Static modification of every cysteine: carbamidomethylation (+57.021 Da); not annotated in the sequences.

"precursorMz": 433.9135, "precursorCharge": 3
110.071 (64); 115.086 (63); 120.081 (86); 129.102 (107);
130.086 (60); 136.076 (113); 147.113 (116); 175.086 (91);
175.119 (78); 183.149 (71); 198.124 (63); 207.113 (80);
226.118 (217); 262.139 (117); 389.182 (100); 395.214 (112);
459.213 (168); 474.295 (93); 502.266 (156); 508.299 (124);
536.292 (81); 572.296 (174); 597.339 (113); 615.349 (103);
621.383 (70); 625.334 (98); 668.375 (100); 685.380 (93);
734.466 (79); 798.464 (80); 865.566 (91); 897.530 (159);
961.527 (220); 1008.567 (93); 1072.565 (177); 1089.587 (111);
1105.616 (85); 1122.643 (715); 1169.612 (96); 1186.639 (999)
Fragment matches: 175.119 y(1) | 459.213 y(3) | 572.296 y(4) | 685.380 y(5) | 798.464 y(6) | 961.527 y(7) | 1089.587 y(8) | 1186.639 y(9) | 502.266 b(4) | 615.349 b(5) | 395.214 y(3)-CH4SO | 508.299 y(4)-CH4SO | 621.383 y(5)-CH4SO | 734.466 y(6)-CH4SO | 897.530 y(7)-CH4SO | 1072.565 y(8)-NH3 | 1122.643 y(9)-CH4SO | 1169.612 y(9)-NH3 | 597.339 b(5)-H2O | 183.149 a(2) | 198.124 PQ-CO internal | 226.118 PQ internal | 389.182 PQY internal | 110.071 immonium H | 136.076 immonium Y
Top hit: LPQYLILHM(ox)R (near certain)
Mods: oxidation on M9; Theoretical neutral mass: 1298.7169 Da; Mass error: +1.3 ppm; Intensity explained: 77%; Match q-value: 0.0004; Measured neutral mass: 1298.719 Da; Order taken from the database: H8-M9

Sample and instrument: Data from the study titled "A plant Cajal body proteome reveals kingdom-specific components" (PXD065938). Origin (species): Nicotiana benthamiana. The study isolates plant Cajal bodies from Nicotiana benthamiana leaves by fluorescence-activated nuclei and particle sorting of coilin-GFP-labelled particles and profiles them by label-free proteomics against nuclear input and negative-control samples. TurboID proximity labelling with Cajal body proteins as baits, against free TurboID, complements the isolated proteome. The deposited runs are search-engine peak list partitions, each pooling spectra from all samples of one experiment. Conditions of this sample: material: leaf nuclear fractions and isolated Cajal bodies; extract: fluorescence-activated sorted nuclei and particles, crosslink reversed; method: label-free, Orbitrap Exploris 480, top20 HCD; pooled peak list. Digestion: trypsin. The software merged each recognised isotope cluster into one peak at charge 1.